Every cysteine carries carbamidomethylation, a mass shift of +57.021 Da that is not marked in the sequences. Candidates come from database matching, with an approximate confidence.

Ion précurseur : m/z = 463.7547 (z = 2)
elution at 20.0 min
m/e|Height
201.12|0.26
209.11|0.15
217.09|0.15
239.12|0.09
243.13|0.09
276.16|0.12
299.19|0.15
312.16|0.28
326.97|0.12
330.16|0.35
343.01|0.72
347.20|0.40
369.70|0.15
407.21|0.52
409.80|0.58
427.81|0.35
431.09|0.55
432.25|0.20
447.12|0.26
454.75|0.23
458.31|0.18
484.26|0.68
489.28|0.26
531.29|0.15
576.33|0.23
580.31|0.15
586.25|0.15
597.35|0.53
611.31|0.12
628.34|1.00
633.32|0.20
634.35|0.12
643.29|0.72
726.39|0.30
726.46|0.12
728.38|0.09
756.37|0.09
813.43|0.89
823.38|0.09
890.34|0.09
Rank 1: LSELHATR
Estimated probability: 99%
Lower-ranked matches: none close
Mods: none; Mass error: -3.5 ppm; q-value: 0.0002; Precursor neutral mass: 925.495 Da
Peak annotations: 276.16 = y2, 347.20 = y3, 484.26 = y4, 597.35 = y5, 726.39 = y6, 813.43 = y7, 407.21 = y7(2+), 201.12 = b2, 330.16 = b3, 580.31 = b5, 312.16 = b3-H2O, 454.75 = prec-H2O(2+)

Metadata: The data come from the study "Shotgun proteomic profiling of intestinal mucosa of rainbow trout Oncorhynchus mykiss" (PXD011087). This sample is of Oncorhynchus mykiss origin. Conditions of this sample: material: posterior intestinal mucosa; treatment: Yersinia ruckeri biotype 2 (A7959-11) bath exposure; time: 3 days post exposure; extract: FASP tryptic digest. Digestion: trypsin. MS instrument: TripleTOF 5600.